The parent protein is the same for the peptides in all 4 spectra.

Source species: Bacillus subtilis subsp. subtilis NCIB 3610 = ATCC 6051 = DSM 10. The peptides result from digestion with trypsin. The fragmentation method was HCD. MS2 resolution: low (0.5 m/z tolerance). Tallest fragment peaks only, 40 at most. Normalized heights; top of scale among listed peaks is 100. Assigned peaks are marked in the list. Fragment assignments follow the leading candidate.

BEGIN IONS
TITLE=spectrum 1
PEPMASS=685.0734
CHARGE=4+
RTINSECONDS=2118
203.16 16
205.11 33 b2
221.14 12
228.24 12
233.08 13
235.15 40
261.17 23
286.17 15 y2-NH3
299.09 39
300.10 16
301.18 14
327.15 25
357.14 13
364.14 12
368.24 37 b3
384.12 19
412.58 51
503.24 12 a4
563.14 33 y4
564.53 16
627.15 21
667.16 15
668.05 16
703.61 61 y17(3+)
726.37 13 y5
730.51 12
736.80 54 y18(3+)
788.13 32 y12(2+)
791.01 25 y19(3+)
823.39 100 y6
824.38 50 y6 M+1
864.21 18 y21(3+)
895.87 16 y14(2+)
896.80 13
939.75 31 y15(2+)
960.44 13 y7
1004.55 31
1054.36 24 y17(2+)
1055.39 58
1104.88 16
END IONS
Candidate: FGYYVTESSEHNAEYHPYFIKR
Posterior probability: 0.99

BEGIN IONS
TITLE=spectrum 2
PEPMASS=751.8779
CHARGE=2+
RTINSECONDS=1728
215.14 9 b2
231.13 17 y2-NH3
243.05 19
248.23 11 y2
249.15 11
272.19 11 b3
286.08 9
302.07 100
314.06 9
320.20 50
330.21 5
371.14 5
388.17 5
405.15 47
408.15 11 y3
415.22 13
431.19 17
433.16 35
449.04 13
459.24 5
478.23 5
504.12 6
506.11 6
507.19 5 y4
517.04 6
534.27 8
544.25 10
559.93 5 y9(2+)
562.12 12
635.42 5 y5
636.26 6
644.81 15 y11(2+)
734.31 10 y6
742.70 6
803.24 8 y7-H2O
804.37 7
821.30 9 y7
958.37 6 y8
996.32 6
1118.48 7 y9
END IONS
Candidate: TIGLC[Carbamidomethyl]HSVQVC[Carbamidomethyl]TK
Posterior probability: 0.99

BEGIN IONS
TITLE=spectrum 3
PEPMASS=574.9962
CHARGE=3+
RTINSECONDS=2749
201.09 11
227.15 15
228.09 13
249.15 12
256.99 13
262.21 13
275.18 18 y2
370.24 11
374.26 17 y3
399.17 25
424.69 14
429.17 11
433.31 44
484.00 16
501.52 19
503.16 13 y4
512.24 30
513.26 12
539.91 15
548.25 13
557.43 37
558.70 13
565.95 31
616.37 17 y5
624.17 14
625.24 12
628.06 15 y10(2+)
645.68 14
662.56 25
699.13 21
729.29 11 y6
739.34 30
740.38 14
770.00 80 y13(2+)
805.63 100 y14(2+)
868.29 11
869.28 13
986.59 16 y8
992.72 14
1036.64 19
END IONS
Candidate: IAGINHMAWLLEVKK
Posterior probability: 0.99

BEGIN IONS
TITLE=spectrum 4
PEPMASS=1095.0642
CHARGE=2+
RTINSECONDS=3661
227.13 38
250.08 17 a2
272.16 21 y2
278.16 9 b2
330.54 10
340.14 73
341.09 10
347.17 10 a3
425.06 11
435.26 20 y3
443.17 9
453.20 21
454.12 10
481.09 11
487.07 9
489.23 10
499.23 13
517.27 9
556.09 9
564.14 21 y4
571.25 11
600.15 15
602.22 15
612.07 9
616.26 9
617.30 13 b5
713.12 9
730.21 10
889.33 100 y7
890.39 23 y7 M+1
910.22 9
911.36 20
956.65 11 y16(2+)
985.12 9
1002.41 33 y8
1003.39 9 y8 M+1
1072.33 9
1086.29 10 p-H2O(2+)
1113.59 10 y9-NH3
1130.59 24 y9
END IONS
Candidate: NYPELISELQIPLDEYPR
Posterior probability: 0.99

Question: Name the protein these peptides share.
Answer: Alpha-galactosidase (melA, O34645).

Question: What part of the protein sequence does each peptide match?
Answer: TIGLCHSVQVCTK (165-177), IAGINHMAWLLEVKK (194-208), FGYYVTESSEHNAEYHPYFIKR (241-262), NYPELISELQIPLDEYPR (263-280).

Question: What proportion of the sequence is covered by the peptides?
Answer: Of the 432 residues in the protein, the peptides cover 68, or 16%.